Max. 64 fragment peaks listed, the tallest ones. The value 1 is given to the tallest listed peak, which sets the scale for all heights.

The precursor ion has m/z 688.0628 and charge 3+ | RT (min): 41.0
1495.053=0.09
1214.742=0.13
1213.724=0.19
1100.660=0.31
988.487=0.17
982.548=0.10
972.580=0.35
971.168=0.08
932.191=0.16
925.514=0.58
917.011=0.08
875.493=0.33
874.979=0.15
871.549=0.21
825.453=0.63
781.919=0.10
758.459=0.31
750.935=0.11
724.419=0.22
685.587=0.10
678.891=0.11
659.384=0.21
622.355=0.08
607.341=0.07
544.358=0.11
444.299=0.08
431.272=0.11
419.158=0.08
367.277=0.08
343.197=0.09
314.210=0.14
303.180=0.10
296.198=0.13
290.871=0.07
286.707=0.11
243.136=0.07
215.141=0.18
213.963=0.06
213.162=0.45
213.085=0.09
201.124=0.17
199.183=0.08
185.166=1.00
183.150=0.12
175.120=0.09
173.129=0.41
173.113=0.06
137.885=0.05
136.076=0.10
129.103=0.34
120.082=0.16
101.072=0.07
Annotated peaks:
303.180 y2 +RQ
431.272 y3 +K
544.358 y4 +L
659.384 y5 +D
758.459 y6 +V
871.549 y7 +L
972.580 y8 +T
1100.660 y9 +Q
1213.724 y10 +L
724.419 y12^2 +SF
781.919 y13^2 +D
825.453 y14^2 +S
874.979 y15^2 +V
925.514 y16^2 +T
213.162 b2 +VI
314.210 b3 +T
917.011 y16-17^2
296.198 b3-18
185.166 a2
173.129 internal TV-28
201.124 internal TV
215.141 internal IT
343.197 internal LQT
101.072 Q immonium
120.082 F immonium
Sequence: VITVSDSFLQTLVDLKRQ, probability 0.99
Calculated monoisotopic mass: 2061.1470 Da; Source protein: Flagellar hook protein FlgE (DEACI_0212, A0A8S0X137); Location: 412-429; Organism: Acididesulfobacillus acetoxydans; Observed mass: 2061.167 Da; Order not fixed by the main ion series: V1-I2, S7-F8, R17-Q18

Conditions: Taxonomy: Acididesulfobacillus acetoxydans. Sample details: strain: DSM 29876; material: cells; medium: anoxic basal medium with glycerol and yeast extract; time: mid-exponential phase; treatment: sulfate as electron acceptor (20 mM sulfate). Enzyme used for proteolysis: trypsin. Acquisition: HCD on Orbitrap Exploris 480.